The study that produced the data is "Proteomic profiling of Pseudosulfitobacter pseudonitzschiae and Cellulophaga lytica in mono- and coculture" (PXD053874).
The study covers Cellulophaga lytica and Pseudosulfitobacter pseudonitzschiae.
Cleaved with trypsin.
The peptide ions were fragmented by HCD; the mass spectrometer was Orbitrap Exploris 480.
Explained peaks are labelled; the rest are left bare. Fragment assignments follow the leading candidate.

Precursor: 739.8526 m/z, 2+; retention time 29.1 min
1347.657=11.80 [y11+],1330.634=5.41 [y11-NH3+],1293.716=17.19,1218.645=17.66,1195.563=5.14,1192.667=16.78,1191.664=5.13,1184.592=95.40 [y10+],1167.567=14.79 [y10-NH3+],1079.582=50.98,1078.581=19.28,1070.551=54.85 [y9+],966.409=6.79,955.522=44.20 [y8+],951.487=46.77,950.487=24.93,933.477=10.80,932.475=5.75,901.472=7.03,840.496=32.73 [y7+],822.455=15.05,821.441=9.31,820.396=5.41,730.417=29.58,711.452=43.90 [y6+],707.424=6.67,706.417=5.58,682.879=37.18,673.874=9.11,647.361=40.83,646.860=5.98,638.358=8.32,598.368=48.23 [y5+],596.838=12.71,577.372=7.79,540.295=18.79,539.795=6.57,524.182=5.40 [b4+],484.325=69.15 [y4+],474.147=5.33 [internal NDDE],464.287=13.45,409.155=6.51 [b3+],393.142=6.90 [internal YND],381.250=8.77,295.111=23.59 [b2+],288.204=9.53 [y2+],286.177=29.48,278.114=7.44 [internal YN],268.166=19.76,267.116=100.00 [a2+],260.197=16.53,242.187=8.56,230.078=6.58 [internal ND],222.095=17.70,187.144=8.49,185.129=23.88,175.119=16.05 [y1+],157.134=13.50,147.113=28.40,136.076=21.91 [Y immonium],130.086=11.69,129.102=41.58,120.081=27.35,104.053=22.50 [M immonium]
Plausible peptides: {"MYNDDELNPVLR": 0.99}
Molecular formula: C63H99N17O22S; Theoretical neutral mass: 1477.6871 Da; Explained intensity: 47%; Bonds covered: 10 of 11; Protein match: DUF4254 domain-containing protein (Celly_1367, F0RHF2); Observed mass: 1477.691 Da; Residues whose order the peaks leave open: P9-V10
Further peaks fit a co-eluting peptide: IATLKEDEIGFIK/2 at m/z 738.92, with y1+ 147.113, b2+ 185.129, y2+ 260.197, b3+ 286.177, y4+ 464.287, y5+ 577.372, y6+ 706.417, y7+ 821.441, y8+ 950.487, y9+ 1078.581, y10+ 1191.664